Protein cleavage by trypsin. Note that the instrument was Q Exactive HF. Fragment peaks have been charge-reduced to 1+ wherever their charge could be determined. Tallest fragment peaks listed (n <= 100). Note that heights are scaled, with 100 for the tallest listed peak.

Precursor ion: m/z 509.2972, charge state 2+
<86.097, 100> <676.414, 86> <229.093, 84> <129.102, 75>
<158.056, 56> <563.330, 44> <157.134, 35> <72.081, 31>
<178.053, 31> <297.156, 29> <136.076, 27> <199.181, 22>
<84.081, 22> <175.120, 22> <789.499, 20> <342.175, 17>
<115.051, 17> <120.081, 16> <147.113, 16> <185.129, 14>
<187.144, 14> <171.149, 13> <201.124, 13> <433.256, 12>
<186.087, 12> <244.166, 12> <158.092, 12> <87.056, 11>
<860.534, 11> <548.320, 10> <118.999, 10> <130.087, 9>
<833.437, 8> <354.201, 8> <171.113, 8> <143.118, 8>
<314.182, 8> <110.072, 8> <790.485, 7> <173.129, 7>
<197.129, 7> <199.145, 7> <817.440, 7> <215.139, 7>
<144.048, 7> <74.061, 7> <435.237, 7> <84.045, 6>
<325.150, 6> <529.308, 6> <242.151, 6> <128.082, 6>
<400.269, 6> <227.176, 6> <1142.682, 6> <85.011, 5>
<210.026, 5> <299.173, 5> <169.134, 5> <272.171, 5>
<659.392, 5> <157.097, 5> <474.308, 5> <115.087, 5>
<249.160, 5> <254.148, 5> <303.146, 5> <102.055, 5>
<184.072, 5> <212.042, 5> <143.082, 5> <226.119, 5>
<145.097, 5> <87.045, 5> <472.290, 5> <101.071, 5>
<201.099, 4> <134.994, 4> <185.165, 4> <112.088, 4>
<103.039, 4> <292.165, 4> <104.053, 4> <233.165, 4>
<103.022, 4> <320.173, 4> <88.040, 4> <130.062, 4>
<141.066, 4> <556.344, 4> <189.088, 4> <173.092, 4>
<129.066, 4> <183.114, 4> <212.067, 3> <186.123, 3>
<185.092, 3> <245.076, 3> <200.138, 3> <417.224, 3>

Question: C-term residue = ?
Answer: Lysine (K)

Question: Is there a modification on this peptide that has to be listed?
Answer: Yes, it carries carbamylation on the N-terminus.

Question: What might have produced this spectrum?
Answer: [Carbamyl]-NAILYRPK
Assignment confidence: 0.85

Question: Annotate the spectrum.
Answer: y1 147.113, y2 244.166, y3 400.269, y4 563.330, y5 676.414, y6 789.499, y7 860.534, b1 158.056, b2 229.093, b3 342.175, y1-H2O 129.102, y1-NH3 130.087, y5-NH3 659.392, b2-NH3 212.067, b3-NH3 325.150, a1 130.062, a2 201.099, a3 314.182, internal AI-CO 157.134, internal AI 185.129, internal IL-CO 199.181, internal IL 227.176, internal YR 320.173, internal YRP 417.224, internal LYR 433.256, imm K-NH3 84.081, imm L/I 86.097, imm N 87.056, imm R-NH3 112.088, imm Y 136.076

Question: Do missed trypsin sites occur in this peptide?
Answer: No, none.

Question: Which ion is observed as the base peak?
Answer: Peak at m/z 86.097, assigned imm L/I: the immonium ion of leucine or isoleucine.

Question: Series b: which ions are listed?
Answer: b1, b2 and b3.